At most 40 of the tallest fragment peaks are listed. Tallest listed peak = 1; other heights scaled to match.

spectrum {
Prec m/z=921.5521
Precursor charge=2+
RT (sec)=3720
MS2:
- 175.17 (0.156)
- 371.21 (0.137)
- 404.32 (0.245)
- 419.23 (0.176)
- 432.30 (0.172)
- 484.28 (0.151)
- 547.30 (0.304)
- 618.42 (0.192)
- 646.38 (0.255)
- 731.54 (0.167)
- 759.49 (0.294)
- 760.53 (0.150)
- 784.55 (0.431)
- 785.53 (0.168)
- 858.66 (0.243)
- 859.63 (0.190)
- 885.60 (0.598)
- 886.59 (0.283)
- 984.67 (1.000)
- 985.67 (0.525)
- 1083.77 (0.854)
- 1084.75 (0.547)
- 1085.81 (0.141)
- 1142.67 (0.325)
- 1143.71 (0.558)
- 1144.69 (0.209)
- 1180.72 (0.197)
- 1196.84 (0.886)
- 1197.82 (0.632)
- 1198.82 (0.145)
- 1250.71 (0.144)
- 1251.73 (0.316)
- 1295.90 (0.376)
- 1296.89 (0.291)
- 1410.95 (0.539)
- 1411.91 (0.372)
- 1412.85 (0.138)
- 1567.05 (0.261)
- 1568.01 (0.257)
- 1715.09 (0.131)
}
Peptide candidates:
1. KFGVDVLVVTPNLVVSR, 0.99
Molecular formula: C85H144N22O23
Explained intensity: 80%
Organism: Trypanosoma brucei
Residues the ladder does not order: K1-F2, G3-V4, P11-S16
Explained peaks:
175.17	y(1)
784.55	y(7)
885.60	y(8)
984.67	y(9)
1083.77	y(10)
1196.84	y(11)
1295.90	y(12)
1410.95	y(13)
1567.05	y(15)
432.30	b(4)
547.30	b(5)
646.38	b(6)
759.49	b(7)
858.66	b(8)
1251.73	b(12)-H2O
404.32	a(4)
618.42	a(6)
731.54	a(7)
760.53	b(7) iso1
785.53	y(7) iso1
886.59	y(8) iso1
985.67	y(9) iso1
1084.75	y(10) iso1
1197.82	y(11) iso1
1296.89	y(12) iso1
1411.91	y(13) iso1
1568.01	y(15) iso1

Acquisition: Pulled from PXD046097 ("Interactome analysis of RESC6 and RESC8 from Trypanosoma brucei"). The material is from Trypanosoma brucei. Sample details: strain: procyclic form 29-13; material: mitochondrial extract; extract: streptavidin pulldown of biotinylated proteins; genotype: RESC8-TurboID, RESC14 RNAi. Enzyme: trypsin. Which instrument and fragmentation? Orbitrap Fusion Lumos and HCD. Fragments were measured at unit resolution, so match them within 0.5 m/z.